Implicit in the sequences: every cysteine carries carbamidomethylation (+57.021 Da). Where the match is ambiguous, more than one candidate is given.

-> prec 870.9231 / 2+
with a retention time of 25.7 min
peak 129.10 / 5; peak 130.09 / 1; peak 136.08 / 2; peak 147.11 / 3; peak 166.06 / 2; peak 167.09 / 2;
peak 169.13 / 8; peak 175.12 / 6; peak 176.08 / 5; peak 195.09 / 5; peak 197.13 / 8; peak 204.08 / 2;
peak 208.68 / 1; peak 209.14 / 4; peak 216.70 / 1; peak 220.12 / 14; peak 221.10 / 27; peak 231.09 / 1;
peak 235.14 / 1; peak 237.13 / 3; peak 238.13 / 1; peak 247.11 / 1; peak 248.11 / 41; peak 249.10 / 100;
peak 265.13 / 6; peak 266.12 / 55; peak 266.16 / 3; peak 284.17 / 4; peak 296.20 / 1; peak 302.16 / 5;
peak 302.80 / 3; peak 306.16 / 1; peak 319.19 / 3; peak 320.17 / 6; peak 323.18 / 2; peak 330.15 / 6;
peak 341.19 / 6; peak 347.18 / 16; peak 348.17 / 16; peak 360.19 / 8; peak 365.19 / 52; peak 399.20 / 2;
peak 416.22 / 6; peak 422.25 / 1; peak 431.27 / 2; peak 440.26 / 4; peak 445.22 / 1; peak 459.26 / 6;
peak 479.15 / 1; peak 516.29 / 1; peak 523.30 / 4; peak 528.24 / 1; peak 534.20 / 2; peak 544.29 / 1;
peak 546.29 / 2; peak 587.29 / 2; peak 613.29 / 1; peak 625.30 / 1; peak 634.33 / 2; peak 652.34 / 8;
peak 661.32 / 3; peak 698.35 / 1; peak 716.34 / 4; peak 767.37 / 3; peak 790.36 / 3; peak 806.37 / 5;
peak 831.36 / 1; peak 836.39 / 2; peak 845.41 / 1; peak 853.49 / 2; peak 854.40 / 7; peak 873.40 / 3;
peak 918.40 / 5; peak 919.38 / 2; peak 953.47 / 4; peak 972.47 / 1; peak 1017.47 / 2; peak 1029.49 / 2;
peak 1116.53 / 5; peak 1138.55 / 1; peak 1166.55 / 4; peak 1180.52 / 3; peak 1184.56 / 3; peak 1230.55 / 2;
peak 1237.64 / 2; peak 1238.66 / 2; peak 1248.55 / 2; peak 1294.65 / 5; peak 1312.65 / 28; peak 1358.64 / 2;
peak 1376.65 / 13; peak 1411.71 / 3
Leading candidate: QHVPVYVSDEM(+15.99)VGHK (0.99)
Formula: C76H117N21O24S; Monoisotopic mass: 1739.8301 Da; Error: +0.9 ppm; Intensity explained: 74%; Cleavages seen: 12 of 14; From protein: Small ribosomal subunit protein uS19 (rpsS, B4F1I8)
Explained peaks: 129.10 -> y1-H2O, 130.09 -> y1-NH3, 136.08 -> imm Y, 147.11 -> y1, 167.09 -> int GH-CO, 169.13 -> int VP-CO, 195.09 -> int GH, 197.13 -> int VP, 209.14 -> int HV-CO, 237.13 -> int HV, 238.13 -> a2, 248.11 -> b2-H2O, 249.10 -> b2-NH3, 266.12 -> b2, 284.17 -> y2, 296.20 -> int VPV, 323.18 -> y3-H2O, 341.19 -> y3, 347.18 -> b3-H2O, 348.17 -> b3-NH3, 360.19 -> int PVY, 365.19 -> b3, 422.25 -> y4-H2O, 440.26 -> y4, 445.22 -> b4-NH3, 459.26 -> int VPVY, 523.30 -> y5-CH4SO, 544.29 -> b5-NH3, 546.29 -> int PVYVS, 587.29 -> y5, 652.34 -> y6-CH4SO, 661.32 -> int PVYVSD, 716.34 -> y6, 767.37 -> y7-CH4SO, 831.36 -> y7, 854.40 -> y8-CH4SO, 918.40 -> y8, 953.47 -> y9-CH4SO, 1017.47 -> y9, 1116.53 -> y10-CH4SO, 1180.52 -> y10, 1312.65 -> y12-CH4SO, 1358.64 -> y12-H2O, 1376.65 -> y12

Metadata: The study covers Candida albicans and Proteus mirabilis HI4320. Conditions of this sample: strain: HI4320; medium: KBM cell culture medium; treatment: none (unconditioned medium); time: 5 h. Digestion enzyme: trypsin. Instrument | Q Exactive HF.